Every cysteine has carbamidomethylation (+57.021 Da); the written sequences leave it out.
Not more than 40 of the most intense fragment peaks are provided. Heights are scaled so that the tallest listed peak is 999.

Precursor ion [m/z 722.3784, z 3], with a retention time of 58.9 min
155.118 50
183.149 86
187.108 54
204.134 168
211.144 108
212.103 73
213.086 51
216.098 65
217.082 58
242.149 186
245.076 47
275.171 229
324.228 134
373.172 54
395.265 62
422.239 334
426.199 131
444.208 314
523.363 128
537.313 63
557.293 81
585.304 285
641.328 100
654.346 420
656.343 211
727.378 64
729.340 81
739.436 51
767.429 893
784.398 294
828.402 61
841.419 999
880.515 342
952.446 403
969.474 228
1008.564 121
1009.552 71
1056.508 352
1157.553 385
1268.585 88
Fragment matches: y2 +GK at 204.134, y3 +A at 275.171, y4 +F at 422.239, y5 +Y at 585.304, y6 +A at 656.343, y7 +A at 727.378, y8 +G at 784.398, y9 +G at 841.419, y10 +Q at 969.474, y11 +S at 1056.508, y12 +T at 1157.553, b2 +DQ[Deamidated] at 245.076, b3 +K at 373.172, b4 +A at 444.208, b6 +PI at 654.346, b7 +I at 767.429, b8 +L at 880.515, b9 +Q at 1008.564, y2-NH3 at 187.108, y10-NH3 at 952.446, y13-NH3 at 1268.585, b4-H2O at 426.199, a2 at 217.082, a7 at 739.436, int PI-CO at 183.149, int PI at 211.144, int SQ at 216.098, int LQ at 242.149, int PII at 324.228, int APII at 395.265
Hits:
  DQ[Deamidated]KAPIILQTSQGGAAYFAGK (very high, 98%)
Elemental formula: C97H153N25O31 | Intensity explained: 90% | Backbone bonds with an ion: 17 of 20 | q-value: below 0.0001 | Species: Sordaria macrospora | Observed mass: 2164.113 Da

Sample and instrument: The sample under study is from Sordaria macrospora. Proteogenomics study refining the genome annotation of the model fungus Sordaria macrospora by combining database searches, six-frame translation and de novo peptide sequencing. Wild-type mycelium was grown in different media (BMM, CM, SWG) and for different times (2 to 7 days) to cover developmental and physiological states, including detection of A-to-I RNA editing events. The sample: strain: R19027 (wild type); genotype: wild type; genome: PRJNA391581; material: mycelium; time: 7 days; medium: BMM liquid medium; method: trypsin digestion, pH 8. Proteins were proteolysed with trypsin.